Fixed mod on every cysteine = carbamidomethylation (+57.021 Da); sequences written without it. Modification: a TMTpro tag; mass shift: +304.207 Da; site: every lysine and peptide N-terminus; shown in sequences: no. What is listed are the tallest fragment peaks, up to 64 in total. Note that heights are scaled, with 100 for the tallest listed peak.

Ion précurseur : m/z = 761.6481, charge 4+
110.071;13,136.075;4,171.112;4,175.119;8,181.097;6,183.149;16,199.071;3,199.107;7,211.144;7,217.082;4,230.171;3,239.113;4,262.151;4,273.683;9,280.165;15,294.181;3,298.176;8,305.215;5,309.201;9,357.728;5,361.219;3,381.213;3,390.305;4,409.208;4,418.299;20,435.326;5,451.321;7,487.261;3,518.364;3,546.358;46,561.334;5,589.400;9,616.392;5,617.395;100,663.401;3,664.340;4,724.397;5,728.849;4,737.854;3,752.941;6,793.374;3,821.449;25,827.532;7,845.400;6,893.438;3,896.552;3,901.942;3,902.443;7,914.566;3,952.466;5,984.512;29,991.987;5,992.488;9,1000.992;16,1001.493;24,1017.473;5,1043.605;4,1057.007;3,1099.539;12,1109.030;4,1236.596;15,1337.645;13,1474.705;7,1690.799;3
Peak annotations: 175.12 y1; 262.15 y2; 361.22 y3; 561.33 y5; 724.40 y6; 821.45 y7; 984.51 y8; 1099.54 y9; 1236.60 y10; 1337.65 y11; 1474.71 y12; 737.85 y12^2+; 845.40 y14^2+; 901.94 y15^2+; 952.47 y16^2+; 1000.99 y17^2+; 1109.03 y19^2+; 418.30 b1; 546.36 b2; 617.40 b3; 827.53 b5; 914.57 b6; 1043.61 b7; 728.85 y12-H2O^2+; 793.37 y13-NH3^2+; 893.44 y15-NH3^2+; 991.99 y17-H2O^2+; 992.49 y17-NH3^2+; 1057.01 y18-NH3^2+; 896.55 b6-H2O; 390.31 a1; 518.36 a2; 589.40 a3; 171.11 internal PT-CO; 181.10 internal PT-H2O; 183.15 internal PL-CO; 199.07 internal SE-H2O; 199.11 internal PT; 211.14 internal PL; 217.08 internal SE; 239.11 internal HT; 280.17 internal PLS-H2O; 298.18 internal PLS; 664.34 internal PTLSQH; 110.07 immonium H; 136.08 immonium Y; 305.22 intact tag; 902.44 y15^2+ 13C; 1001.49 y17^2+ 13C
Candidates, best first: {"LQAPLSEPTLSQHTHDYPYSLVSR": "99%"}
Calculated mass: 3042.5735 Da | Share of listed intensity explained: 88% | Cleavages seen: 20 of 23 | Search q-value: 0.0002 | From protein: Transmembrane protein 214 (TMEM214, Q6NUQ4) | Order taken from the database: P4-L5, S11-Q12, S20-L21

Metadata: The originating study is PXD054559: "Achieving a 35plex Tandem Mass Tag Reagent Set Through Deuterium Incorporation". Organism: Homo sapiens. Experimental condition: material: cells. The proteins were cleaved with trypsin. Dissociation method: HCD.